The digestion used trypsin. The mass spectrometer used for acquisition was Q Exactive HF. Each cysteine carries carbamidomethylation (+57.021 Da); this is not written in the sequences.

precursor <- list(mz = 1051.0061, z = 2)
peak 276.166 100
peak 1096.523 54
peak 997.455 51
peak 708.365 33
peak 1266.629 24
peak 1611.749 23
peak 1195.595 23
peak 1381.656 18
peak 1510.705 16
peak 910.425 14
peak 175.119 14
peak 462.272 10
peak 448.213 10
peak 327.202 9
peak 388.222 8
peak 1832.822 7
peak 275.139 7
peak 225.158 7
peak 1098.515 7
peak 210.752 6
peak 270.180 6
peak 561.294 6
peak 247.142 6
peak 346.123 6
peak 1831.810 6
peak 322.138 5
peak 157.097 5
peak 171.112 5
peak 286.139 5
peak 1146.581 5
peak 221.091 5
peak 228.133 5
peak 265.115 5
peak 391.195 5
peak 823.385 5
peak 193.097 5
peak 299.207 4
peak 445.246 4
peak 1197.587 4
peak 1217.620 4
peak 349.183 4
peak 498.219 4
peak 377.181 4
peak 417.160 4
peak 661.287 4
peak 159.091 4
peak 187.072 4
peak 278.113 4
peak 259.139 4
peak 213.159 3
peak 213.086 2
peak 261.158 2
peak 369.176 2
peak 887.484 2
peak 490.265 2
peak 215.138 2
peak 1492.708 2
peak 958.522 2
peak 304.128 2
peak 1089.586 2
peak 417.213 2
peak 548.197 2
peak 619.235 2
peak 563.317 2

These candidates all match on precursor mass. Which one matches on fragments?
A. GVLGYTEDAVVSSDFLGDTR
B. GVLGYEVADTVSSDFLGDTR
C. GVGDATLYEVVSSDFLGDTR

Answer: A (GVLGYTEDAVVSSDFLGDTR).

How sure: secure, 99%
Ions assigned: y1 (175.12); y2 (276.17); y3 (391.20); y4 (448.21); y5 (561.29); y6 (708.37); y7 (823.39); y8 (910.43); y9 (997.46); y10 (1096.52); y11 (1195.60); y12 (1266.63); y13 (1381.66); y14 (1510.71); y15 (1611.75); b2 (157.10); b3 (270.18); b4 (327.20); b5 (490.27); y2-17 (259.14); a4 (299.21); a5 (462.27); int. LG (171.11); int. DA (187.07); int. GY-28 (193.10); int. VL (213.16); int. GY (221.09); int. FL (261.16); int. YT (265.12); int. DAV (286.14); int. GYT-18 (304.13); int. GYT (322.14); int. TED (346.12); int. TEDA (417.16)